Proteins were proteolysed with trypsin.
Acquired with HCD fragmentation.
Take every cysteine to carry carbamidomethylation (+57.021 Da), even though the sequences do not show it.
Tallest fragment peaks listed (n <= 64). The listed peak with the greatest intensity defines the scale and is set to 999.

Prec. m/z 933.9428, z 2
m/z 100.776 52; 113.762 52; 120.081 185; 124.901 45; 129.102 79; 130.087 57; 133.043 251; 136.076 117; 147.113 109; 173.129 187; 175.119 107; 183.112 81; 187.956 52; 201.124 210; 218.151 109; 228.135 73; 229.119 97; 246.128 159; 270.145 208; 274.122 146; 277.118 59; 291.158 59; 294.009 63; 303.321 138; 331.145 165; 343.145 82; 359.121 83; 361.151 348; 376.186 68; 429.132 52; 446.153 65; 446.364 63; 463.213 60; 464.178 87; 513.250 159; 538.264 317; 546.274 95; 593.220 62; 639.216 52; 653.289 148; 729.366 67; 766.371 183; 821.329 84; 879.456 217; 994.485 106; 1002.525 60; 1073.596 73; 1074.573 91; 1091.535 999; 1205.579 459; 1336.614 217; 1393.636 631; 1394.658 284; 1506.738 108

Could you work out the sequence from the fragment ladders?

The neutral mass is 1865.871 Da for the 2+ precursor at m/z 933.9428.

y ions in order from the C-terminus, measured from water plus a proton (19.018):
y1 175.119: +156.101 = R
y 538.264: +363.145 = a gap, left open
y 653.289: +115.025 = D
y 766.371: +113.082 = L/I
y 879.456: +113.085 = L/I
y 994.485: +115.029 = D
y 1091.535: +97.050 = P
y 1205.579: +114.044 = N
y 1336.614: +131.035 = M
y 1393.636: +57.022 = G
y 1506.738: +113.102 = L/I
Taking the last y ion from MH+ leaves 360.14 = a gap, left open

b series from the N-terminal end, starting value H+ (1.007):
b2 201.124: +200.117 = a gap that may be L/I + S, or T + V (this step gives no order)
b3 361.151: +160.027 = C(+57.02)

That gives <200.117>CLGMNPDLLD<363.145>R; these steps do not settle the rest. Any L could be I.

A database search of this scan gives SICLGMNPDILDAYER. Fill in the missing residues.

The gap of 200.117 is SI, calculated 200.116.
The gap of 363.145 is AYE, calculated 363.143.
Calculated mass 1865.865 Da; observed 1865.871 Da.

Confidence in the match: confident
Assigned peaks: immonium C(cam) 133.043, immonium Y 136.076, a2 173.129, y1 175.119, b2-H2O 183.112, b2 201.124, int. DI 229.119, int. IC-CO 246.128, int. IC 274.122, int. CLG 331.145, b3-H2O 343.145, b3 361.151, b5-H2O 513.250, y4 538.264, y9 2+ 546.274, y5 653.289, y6 766.371, y7 879.456, y8 994.485, y9 1091.535, y10 1205.579, y11 1336.614, y12 1393.636, y13 1506.738